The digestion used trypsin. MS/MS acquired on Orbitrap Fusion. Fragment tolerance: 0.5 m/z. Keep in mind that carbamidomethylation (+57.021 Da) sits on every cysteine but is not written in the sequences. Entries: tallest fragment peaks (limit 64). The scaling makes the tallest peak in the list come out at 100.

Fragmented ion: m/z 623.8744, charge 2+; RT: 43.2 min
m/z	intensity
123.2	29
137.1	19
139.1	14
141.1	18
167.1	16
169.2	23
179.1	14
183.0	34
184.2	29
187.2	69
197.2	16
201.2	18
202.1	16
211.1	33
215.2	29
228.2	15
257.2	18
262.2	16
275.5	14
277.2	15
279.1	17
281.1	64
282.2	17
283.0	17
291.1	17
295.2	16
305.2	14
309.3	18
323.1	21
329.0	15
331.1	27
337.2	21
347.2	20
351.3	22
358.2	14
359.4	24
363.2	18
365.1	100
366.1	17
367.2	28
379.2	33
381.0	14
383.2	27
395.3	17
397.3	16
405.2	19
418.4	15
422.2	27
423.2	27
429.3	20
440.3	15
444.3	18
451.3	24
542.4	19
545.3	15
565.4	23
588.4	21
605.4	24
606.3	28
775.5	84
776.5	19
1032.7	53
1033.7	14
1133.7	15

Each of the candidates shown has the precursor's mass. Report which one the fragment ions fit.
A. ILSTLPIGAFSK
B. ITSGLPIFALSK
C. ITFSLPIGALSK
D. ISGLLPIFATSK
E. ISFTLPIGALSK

B (ITSGLPIFALSK).

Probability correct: 99%
Assignments:
mz,ion
347.2,y3
418.4,y4
565.4,y5
775.5,y7
1032.7,y10
1133.7,y11
215.2,b2
359.4,b4
197.2,b2-H2O
187.2,a2
444.3,a5
776.5,y7 13C
1033.7,y10 13C